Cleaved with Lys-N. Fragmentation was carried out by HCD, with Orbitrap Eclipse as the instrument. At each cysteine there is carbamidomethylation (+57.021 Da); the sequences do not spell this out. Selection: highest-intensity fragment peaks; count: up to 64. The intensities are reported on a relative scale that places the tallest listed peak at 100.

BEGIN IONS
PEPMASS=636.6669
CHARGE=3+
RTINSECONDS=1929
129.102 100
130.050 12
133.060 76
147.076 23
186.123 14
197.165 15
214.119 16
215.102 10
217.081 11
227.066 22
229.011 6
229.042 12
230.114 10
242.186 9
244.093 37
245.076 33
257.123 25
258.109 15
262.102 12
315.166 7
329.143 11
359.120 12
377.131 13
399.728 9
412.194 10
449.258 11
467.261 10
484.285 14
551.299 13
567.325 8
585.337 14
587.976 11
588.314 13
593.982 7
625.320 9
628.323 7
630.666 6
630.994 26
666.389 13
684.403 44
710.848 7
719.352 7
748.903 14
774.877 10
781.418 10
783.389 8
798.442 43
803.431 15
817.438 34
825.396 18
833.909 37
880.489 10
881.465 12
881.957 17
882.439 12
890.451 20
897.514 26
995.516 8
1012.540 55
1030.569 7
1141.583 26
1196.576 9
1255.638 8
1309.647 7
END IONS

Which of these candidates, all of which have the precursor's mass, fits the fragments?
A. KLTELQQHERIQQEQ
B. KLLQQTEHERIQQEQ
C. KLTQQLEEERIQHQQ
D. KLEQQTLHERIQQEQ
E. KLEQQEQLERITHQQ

Choose C, KLTQQLEEERIQHQQ. How many b and y ions does each candidate match? 6 for A, 6 for B, 12 for C, 5 for D and 9 for E.

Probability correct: 0.99
Interpreted peaks:
* 130.050 = y(1)-NH3
* 147.076 = y(1)
* 242.186 = b(2)
* 257.123 = y(2)-H2O
* 258.109 = y(2)-NH3
* 412.194 = y(3)
* 630.666 = parent-H2O+++
* 630.994 = parent-NH3+++
* 710.848 = y(11)-NH3++
* 719.352 = y(11)++
* 748.903 = b(12)++
* 774.877 = y(12)-NH3++
* 783.389 = y(12)++
* 817.438 = b(13)++
* 825.396 = y(13)-NH3++
* 833.909 = y(13)++
* 881.465 = b(14)++
* 890.451 = y(14)++
* 1196.576 = y(9)
* 1309.647 = y(10)
Probably mixed in: KNLQTVNVDEN (2+, m/z 637.32): y(1) 133.060, y(2) 262.102, y(3) 377.131, b(4) 484.285, b(5) 585.337, b(6) 684.403, b(7) 798.442, b(8) 897.514, b(9) 1012.540, b(10) 1141.583